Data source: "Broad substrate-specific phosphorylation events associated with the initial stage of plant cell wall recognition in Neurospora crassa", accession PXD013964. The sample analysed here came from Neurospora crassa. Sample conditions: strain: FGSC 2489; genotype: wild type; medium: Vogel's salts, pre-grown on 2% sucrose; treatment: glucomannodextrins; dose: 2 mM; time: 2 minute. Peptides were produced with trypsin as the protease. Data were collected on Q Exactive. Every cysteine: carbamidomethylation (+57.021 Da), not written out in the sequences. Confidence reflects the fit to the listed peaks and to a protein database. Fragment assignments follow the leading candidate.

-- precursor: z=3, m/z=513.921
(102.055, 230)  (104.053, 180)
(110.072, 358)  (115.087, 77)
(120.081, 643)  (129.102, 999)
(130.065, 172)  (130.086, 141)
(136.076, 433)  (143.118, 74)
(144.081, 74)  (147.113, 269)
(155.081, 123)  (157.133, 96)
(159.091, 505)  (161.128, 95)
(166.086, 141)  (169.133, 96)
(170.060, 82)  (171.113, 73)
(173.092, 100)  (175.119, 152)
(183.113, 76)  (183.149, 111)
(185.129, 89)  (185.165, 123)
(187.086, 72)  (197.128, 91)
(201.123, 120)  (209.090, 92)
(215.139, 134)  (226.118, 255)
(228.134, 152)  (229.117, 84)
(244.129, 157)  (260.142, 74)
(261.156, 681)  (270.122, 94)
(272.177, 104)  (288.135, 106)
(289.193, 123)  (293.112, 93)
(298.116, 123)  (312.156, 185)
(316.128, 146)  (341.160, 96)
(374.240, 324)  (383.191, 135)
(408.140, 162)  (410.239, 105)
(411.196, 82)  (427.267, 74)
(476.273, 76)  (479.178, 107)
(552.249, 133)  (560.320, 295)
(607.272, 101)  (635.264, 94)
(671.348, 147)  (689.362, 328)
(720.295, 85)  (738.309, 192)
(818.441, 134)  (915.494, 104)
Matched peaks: y1 +K at 147.11 | y2 +N at 261.16 | y3 +L at 374.24 | y4 +W at 560.32 | y5 +E at 689.36 | b2 +MK at 260.14 | b4 +YE at 552.25 | b6 +DA at 738.31 | y1-H2O at 129.10 | y1-NH3 at 130.09 | y2-NH3 at 244.13 | y5-H2O at 671.35 | int. YED at 408.14 | int. YEDA at 479.18 | immonium E at 102.06 | immonium M at 104.05 | immonium Y at 136.08 | immonium W at 159.09
Top hit: MKYEDAIEWLNK
How sure: high, 99%
Chemical formula: C70H106N16O21S | Explained intensity: 48% | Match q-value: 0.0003 | Taxon: Neurospora crassa | Neutral mass: 1538.741 Da